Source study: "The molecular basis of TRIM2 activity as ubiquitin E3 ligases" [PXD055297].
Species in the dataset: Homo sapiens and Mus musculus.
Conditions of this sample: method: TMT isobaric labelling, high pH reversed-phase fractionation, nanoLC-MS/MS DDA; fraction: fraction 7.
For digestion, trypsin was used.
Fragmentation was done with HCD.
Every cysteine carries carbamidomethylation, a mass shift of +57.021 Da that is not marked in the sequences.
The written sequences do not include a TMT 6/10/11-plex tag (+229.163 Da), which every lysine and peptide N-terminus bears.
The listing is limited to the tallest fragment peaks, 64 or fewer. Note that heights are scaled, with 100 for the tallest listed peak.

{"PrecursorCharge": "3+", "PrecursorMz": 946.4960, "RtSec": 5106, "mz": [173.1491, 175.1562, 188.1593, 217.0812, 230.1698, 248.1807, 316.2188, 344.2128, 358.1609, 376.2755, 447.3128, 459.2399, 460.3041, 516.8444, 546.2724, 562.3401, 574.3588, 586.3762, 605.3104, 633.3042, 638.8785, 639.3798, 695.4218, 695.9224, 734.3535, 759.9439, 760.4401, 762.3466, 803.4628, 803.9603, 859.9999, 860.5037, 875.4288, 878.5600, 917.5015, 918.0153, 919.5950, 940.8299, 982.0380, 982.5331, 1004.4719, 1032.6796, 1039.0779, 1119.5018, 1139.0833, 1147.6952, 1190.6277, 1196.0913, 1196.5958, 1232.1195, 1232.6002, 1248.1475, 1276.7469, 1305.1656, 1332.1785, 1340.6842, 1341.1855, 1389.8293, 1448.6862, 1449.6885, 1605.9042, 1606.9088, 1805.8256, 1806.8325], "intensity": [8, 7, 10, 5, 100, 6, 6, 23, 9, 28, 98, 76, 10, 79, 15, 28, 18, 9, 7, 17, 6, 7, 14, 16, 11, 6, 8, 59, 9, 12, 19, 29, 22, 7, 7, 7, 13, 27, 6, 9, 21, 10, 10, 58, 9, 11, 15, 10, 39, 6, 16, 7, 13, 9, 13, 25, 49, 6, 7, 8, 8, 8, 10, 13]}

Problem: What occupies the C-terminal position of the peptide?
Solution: The residue is lysine (K).

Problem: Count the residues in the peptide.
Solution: Length: 19 residues.

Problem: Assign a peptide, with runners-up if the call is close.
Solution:
- NDSSELEDLSELEDLKDAK	0.99

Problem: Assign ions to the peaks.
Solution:
217.0812,internal SE
230.1698,tag ion
316.2188,a1
344.2128,b1
358.1609,internal LED
376.2755,y1
447.3128,y2
459.2399,b2
460.3041,y4²⁺
516.8444,y5²⁺
546.2724,b3
562.3401,y3
574.3588,y6²⁺
586.3762,internal DLK
605.3104,a4
633.3042,b4
638.8785,y7²⁺
639.3798,y7²⁺+i
695.4218,y8²⁺
695.9224,y8²⁺+i
734.3535,a5
759.9439,y9²⁺
760.4401,y9²⁺+i
762.3466,b5
803.4628,y10²⁺
803.9603,y10²⁺+i
859.9999,y11²⁺
860.5037,y11²⁺+i
875.4288,b6
919.5950,y4
940.8299,parent-NH3³⁺
982.0380,y13²⁺
982.5331,y13²⁺+i
1004.4719,b7
1032.6796,y5
1119.5018,b8
1147.6952,y6
1196.0913,b17²⁺
1276.7469,y7
1389.8293,y8
1605.9042,y10
1606.9088,y10+i
1805.8256,b14
1806.8325,b14+i